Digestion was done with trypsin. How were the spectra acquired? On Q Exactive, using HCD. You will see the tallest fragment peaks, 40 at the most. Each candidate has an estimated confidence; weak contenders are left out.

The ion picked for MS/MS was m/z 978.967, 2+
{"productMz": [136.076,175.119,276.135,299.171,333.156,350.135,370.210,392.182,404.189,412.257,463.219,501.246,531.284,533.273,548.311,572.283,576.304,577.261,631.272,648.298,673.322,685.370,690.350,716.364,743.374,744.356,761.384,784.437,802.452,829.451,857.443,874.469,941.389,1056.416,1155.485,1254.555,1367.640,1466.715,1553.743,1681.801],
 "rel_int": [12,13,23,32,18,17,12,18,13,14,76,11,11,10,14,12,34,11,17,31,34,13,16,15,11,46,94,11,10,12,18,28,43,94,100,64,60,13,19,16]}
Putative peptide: FQGASVLVVN[Deamidated]GNFGC[Carbamidomethyl]GSSR (confidence 98%)
Elemental formula: C83H129N25O28S
Theoretical neutral mass: 1955.9160 Da
Bond coverage: 10 of 18
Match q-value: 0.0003
Neutral mass: 1955.919 Da
Residues whose order the peaks leave open: F1-Q2, G11-S18
Interpreted peaks: 175.119 [y1] | 941.389 [y9] | 1056.416 [y10] | 1155.485 [y11] | 1254.555 [y12] | 1367.640 [y13] | 1466.715 [y14] | 1553.743 [y15] | 1681.801 [y17] | 276.135 [b2] | 333.156 [b3] | 404.189 [b4] | 802.452 [b8] | 572.283 [b6-H2O] | 685.370 [b7-H2O] | 784.437 [b8-H2O]